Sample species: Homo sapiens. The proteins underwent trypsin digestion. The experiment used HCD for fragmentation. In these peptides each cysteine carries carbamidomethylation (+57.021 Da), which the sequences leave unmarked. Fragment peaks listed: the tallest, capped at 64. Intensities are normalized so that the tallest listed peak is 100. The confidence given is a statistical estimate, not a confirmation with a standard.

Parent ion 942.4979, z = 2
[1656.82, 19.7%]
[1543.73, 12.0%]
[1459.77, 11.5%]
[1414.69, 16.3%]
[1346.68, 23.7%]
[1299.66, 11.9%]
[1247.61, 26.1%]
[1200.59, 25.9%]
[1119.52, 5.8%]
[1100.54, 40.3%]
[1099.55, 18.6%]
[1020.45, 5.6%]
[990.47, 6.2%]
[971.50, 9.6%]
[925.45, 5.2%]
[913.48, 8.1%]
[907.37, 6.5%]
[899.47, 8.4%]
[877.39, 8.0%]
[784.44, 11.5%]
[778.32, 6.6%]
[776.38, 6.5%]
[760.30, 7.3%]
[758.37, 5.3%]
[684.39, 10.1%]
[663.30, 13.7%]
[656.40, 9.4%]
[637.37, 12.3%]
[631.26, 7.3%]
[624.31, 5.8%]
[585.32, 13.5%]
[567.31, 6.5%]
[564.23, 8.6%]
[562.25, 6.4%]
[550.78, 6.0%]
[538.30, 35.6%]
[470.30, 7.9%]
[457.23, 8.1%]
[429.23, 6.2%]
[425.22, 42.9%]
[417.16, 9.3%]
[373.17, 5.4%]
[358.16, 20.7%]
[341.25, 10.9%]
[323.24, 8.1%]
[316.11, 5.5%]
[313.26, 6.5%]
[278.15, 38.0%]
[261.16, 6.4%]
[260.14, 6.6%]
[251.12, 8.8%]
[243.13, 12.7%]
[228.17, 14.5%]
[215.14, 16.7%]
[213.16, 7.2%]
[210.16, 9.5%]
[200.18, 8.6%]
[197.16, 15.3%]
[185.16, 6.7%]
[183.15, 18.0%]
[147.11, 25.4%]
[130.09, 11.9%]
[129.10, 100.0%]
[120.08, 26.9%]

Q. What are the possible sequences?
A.
  KVLEDVTGEEFVLFMK: 99%

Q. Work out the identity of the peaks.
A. imm. F = 120.08, y1-H2O = 129.10, y1-NH3 = 130.09, y1 = 147.11, int(VL-CO) = 185.16, a2 = 200.18, b2-H2O = 210.16, int(VL) = 213.16, int(LE-CO) = 215.14, b2 = 228.17, int(LE) = 243.13, y2-H2O = 260.14, int(LF) = 261.16, y2 = 278.15, a3 = 313.26, int(GEE) = 316.11, b3-H2O = 323.24, b3 = 341.25, int(LED) = 358.16, int(DVTG) = 373.17, int(TGEE) = 417.16, y3 = 425.22, int(VLED) = 457.23, b4 = 470.30, y4 = 538.30, b10^2 = 550.78, b5-H2O = 567.31, b5 = 585.32, b11^2 = 624.31, y5 = 637.37, a6 = 656.40, b6 = 684.39, y6 = 784.44, y7 = 913.48, b9 = 971.50, y9 = 1099.55, b10 = 1100.54, y10 = 1200.59, b11 = 1247.61, y11 = 1299.66, b12 = 1346.68, y12 = 1414.69, b13 = 1459.77, y13 = 1543.73, y14 = 1656.82

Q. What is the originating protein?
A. Apoptosis inhibitor 5 (API5, Q9BZZ5), residues 181 to 196.

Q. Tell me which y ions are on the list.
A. y1, y2, y3, y4, y5, y6, y7, y9, y10, y11, y12, y13 and y14.